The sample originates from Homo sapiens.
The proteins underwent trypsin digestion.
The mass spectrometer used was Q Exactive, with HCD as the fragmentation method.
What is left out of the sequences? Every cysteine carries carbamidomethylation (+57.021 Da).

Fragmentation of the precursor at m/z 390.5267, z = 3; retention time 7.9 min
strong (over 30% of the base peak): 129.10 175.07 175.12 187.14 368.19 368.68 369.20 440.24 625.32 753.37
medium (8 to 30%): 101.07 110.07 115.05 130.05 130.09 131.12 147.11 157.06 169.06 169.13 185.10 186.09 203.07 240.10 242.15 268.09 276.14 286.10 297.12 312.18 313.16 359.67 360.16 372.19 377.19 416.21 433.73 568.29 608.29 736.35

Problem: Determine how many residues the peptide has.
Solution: 11 residues.

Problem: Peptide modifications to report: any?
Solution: Modifications to report: none.

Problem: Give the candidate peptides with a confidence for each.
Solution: DSTLQGQAGHR (confident)

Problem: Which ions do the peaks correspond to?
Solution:
- y1, 175.12
- y2, 312.18
- y3, 369.20
- y3^2, 185.10
- y4, 440.24
- y5, 568.29
- y6, 625.32
- y6^2, 313.16
- y7, 753.37
- y7^2, 377.19
- y8^2, 433.73
- b2, 203.07
- y5-NH3^2, 276.14
- y6-NH3, 608.29
- y7-NH3, 736.35
- y7-NH3^2, 368.68
- b3-H2O, 286.10
- a2, 175.07
- internal QG, 186.09
- internal LQ, 242.15
- imm. Q, 101.07
- imm. H, 110.07